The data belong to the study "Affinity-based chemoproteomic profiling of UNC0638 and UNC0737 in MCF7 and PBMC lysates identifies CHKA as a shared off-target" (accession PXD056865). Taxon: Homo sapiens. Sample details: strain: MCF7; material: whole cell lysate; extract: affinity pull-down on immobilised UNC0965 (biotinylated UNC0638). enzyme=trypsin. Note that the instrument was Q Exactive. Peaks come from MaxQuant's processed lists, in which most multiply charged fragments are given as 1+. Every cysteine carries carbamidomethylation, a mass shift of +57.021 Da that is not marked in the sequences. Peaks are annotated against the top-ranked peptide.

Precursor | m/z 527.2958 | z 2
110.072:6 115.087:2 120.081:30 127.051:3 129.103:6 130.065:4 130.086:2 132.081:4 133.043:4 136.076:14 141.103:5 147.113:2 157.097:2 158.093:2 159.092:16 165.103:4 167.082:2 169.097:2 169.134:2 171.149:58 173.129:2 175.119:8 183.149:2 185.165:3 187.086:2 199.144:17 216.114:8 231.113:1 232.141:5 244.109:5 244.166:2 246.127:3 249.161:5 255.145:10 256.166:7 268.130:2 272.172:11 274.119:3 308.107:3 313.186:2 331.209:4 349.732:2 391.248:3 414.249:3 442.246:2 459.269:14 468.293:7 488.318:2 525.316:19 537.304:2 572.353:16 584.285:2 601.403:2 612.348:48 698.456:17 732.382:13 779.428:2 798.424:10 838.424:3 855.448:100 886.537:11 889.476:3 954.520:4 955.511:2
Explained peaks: {"VG-CO internal": 129.103, "VG internal": 157.097, "y1-NH3+": 158.093, "W immonium": 159.092, "a2+": 171.149, "y1+": 175.119, "b2+": 199.144, "GW-CO internal": 216.114, "GW internal": 244.109, "y2-NH3+": 255.145, "b3+": 256.166, "y2+": 272.172, "WS internal": 274.119, "a4+": 414.249, "b4+": 442.246, "y4+": 468.293, "y5+": 525.316, "y6+": 612.348, "y7+": 798.424, "y8-NH3+": 838.424, "y8+": 855.448, "y9+": 954.520}
Call: VVGWSGPVPR
Posterior probability: 99%
Could also be: -
Modified residues: none; Elemental formula: C49H76N14O12; Matched intensity: 62%; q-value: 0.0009; Protein: Host cell factor 1 (HCFC1, P51610); Residues: 22-31; Organism: Homo sapiens; Residues whose order the peaks leave open: P7-V8